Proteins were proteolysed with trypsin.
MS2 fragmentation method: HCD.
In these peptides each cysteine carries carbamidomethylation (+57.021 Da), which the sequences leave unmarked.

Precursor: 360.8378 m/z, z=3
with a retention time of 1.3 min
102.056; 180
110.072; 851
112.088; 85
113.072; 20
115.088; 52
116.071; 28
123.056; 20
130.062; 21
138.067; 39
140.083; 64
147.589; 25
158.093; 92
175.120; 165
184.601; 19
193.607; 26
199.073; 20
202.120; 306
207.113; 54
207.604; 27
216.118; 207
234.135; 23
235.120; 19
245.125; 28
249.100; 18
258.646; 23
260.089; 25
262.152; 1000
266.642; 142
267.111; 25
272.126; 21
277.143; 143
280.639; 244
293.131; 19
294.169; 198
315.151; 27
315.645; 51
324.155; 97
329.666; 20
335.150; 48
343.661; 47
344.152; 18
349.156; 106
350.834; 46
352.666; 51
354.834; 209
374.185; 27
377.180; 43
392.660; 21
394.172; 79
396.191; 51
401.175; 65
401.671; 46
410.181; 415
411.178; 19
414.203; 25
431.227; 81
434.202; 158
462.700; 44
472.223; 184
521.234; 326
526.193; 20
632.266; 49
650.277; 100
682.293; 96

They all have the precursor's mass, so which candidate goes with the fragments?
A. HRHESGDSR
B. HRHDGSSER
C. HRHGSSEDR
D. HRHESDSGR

Best fit: A
Matched fragment ions of the b and y series: 16 for A, 8 for B, 8 for C and 12 for D.

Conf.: 0.99
Matched peaks: immonium E (102.06) | immonium H (110.07) | immonium R-NH3 (112.09) | b2 2+ (147.59) | y1-NH3 (158.09) | y1 (175.12) | b3-H2O 2+ (207.11) | b3-NH3 2+ (207.60) | b3 2+ (216.12) | y2-NH3 (245.13) | internal HE-H2O (249.10) | internal SGD (260.09) | y2 (262.15) | internal HE (267.11) | b4-NH3 2+ (272.13) | b2-NH3 (277.14) | b4 2+ (280.64) | b2 (294.17) | b5-H2O 2+ (315.15) | b5-NH3 2+ (315.65) | b5 2+ (324.16) | b6-H2O 2+ (343.66) | b6-NH3 2+ (344.15) | b6 2+ (352.67) | parent-H2O 3+ (354.83) | y3 (377.18) | y7 2+ (394.17) | b7-H2O 2+ (401.18) | b7-NH3 2+ (401.67) | b7 2+ (410.18) | b3-NH3 (414.20) | b3 (431.23) | y4 (434.20) | y8 2+ (472.22) | y5 (521.23) | y6-H2O (632.27) | y6 (650.28)